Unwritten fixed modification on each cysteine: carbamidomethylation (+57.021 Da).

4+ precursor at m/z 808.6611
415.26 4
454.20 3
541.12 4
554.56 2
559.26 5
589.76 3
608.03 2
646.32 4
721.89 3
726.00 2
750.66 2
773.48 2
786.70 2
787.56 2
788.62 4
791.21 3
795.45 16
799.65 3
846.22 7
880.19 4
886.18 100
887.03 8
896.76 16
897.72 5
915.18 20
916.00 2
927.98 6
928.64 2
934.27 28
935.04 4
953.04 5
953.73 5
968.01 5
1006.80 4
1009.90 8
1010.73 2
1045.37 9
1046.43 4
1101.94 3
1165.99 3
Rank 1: ESDTGSPEVQIAILTDSINNLNEHLRTHK (almost certain, 99%)
PTMs: none; Chemical formula: C136H223N41O50; Calculated monoisotopic mass: 3230.6167 Da; Explained intensity: 65%; Backbone bonds with an ion: 9 of 28; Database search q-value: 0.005; From protein: Small ribosomal subunit protein uS15 (rpsO, P21473); Residues: 19-47; Organism: Bacillus subtilis; Precursor neutral mass: 3230.615 Da; Specificity: one end was not made by the enzyme; Stretches of unproven order: E1-T4, P7-I11, S17-K29
Peak identities: 559.26 = b_6-H2O; 773.48 = y_6-H2O; 788.62 = y_13++; 846.22 = y_14++; 886.18 = y_23+++; 896.76 = y_15++; 915.18 = y_24+++; 934.27 = y_25+++; 953.04 = y_16++; 1009.90 = y_17++; 1045.37 = y_18++

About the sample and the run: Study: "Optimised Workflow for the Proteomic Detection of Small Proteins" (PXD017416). Organism of origin: Bacillus subtilis subsp. subtilis str. 168. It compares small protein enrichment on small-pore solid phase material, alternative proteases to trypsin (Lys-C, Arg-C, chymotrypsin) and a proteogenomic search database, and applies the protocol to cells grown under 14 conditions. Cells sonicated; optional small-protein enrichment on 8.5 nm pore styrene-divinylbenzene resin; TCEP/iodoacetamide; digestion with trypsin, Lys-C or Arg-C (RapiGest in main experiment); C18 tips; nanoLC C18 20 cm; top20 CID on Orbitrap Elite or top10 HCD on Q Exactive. Experimental condition: strain: 168 trp+; material: cells (intracellular proteins); extract: Lys-C digest; method: LTQ Orbitrap Elite, CID. Protease used: trypsin. The experiment used CID for fragmentation. Fragments were measured at unit resolution, so match them within 0.5 m/z.